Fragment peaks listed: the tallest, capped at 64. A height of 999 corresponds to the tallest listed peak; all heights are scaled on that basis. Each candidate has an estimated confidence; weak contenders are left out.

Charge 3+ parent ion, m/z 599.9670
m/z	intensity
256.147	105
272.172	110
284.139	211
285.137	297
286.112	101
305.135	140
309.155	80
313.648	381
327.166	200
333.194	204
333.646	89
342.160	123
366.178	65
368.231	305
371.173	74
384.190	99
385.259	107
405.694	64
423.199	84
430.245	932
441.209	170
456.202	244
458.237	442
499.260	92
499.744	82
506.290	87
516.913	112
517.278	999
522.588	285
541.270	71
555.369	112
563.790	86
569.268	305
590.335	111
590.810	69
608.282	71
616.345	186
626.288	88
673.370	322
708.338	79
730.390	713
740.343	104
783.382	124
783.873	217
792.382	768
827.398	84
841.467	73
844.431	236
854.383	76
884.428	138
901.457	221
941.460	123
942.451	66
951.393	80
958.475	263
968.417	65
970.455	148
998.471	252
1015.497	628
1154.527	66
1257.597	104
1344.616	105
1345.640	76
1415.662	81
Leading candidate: TLPAASGGQGGGNGGVSPWK
Assignment confidence: 0.99
Molecular formula: C77H120N24O26
Calculated mass: 1796.8806 Da
Intensity explained: 59%
Bond coverage: 13 of 19
Source protein: Propionyl-CoA carboxylase, alpha subunit (pccA, Q1DDA2)
Precursor neutral mass: 1796.879 Da
Residues the ladder does not order: T1-L2, P3-A4, A5-S6, G7-Q9, W19-K20
Ion assignments: y2+ 333.194, y3+ 430.245, y4+ 517.278, y5+ 616.345, y6+ 673.370, y7+ 730.390, y8+ 844.431, y9+ 901.457, y10+ 958.475, y11+ 1015.497, y14+ 1257.597, y16+ 1415.662, y16++ 708.338, y18++ 792.382, y8-NH3+ 827.398, y9-NH3+ 884.428, y11-NH3+ 998.471, y11-NH3++ 499.744, y18-H2O++ 783.382, y18-NH3++ 783.873, internal PW-CO 256.147, internal PW 284.139, internal PAAS 327.166, internal SPW 371.173, internal PAASG 384.190, internal PAASGG 441.209

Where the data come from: This sample is of Myxococcus xanthus DK 1622 origin. For digestion, trypsin was used. Acquisition: HCD on Orbitrap Exploris 480.